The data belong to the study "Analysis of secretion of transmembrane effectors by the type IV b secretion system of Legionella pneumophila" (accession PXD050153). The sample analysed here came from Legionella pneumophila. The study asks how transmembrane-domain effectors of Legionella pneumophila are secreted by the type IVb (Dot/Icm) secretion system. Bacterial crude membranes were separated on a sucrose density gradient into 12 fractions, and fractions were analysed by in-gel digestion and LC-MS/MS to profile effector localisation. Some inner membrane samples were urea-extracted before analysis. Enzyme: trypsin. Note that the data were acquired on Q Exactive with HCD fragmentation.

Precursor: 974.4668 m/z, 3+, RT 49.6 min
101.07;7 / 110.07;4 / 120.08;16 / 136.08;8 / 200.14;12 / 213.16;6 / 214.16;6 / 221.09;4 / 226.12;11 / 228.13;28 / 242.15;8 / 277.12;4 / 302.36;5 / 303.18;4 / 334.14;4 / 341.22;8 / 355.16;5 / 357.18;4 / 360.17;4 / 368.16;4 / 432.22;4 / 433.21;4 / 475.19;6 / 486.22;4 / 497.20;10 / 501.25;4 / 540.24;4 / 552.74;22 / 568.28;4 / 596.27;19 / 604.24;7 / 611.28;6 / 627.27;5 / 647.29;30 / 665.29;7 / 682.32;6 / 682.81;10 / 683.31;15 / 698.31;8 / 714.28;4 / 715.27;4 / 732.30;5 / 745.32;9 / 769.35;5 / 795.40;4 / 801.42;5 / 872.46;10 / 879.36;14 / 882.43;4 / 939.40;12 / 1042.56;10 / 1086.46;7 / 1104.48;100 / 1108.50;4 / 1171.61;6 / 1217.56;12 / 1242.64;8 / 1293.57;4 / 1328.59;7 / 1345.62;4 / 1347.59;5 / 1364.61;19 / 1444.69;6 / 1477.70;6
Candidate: YGFEVSPEQANAAIVQIPQFQEDGHF (0.99)
Chemical formula: C133H189N33O42; Mass error: +4.0 ppm; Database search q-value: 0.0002
Peak assignments: y9 (1104.48), int. VQ (228.13), y9^2 (552.74), b5 (596.27), b13 (1364.61), immonium F (120.08), b6 (683.31), y7 (879.36), y10 (1217.56), int. VQ-CO (200.14), int. PQ (226.12), b4 (497.20), int. PQFQED (745.32), int. QI (242.15), immonium Y (136.08), int. IVQ (341.22), b6-H2O (665.29), y11-NH3 (1328.59), immonium Q (101.07), y5 (604.24), y9-H2O (1086.46), y12 (1444.69), int. QI-CO (214.16), int. PEQANA (611.28), b14 (1477.70), int. IV (213.16), y4 (475.19), int. PEQ (355.16), y6 (732.30), b13-NH3 (1347.59), int. FE (277.12), b3 (368.16), y3 (360.17), b10 (1108.50), int. PEQAN (540.24), a5 (568.28), y11 (1345.62), y6-NH3 (715.27), y6-H2O (714.28), b12 (1293.57), int. PQFQ (501.25), immonium H (110.07), b2 (221.09), int. GFE (334.14), int. GFEV (433.21)